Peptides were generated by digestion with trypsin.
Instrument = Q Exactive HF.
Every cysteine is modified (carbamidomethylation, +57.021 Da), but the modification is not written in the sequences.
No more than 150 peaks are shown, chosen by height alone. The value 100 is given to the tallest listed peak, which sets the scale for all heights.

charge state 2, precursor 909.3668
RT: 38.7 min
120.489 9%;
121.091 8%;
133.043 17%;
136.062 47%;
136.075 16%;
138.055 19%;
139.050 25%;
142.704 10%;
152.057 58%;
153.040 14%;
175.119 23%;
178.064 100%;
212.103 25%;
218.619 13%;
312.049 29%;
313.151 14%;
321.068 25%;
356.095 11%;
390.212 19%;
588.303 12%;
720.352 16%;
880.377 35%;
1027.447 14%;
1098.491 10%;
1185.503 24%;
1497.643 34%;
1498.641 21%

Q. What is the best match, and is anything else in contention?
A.
1. CCPNTSAFCGCLSQR (0.99)

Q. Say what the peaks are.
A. y1 (175.119), y3 (390.212), y6 (720.352), y7 (880.377), y8 (1027.447), y9 (1098.491), y10 (1185.503), y13 (1497.643), b2 (321.068), a1 (133.043), internal PNT (313.151), y13 M+1 (1498.641)

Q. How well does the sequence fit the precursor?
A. A theoretical m/z of 909.3629 puts the error at +4.2 ppm.

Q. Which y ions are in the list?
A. y1, y3, y6, y7, y8, y9, y10 and y13.

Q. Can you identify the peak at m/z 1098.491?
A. m/z 1098.491 is labelled y9, which refers to the last 9 residues (AFCGCLSQR), charge 1+.

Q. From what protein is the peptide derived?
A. Uncharacterized protein (PROFUN_07935, A0A2P6NL41, Planoprotostelium fungivorum), residues 386 to 400.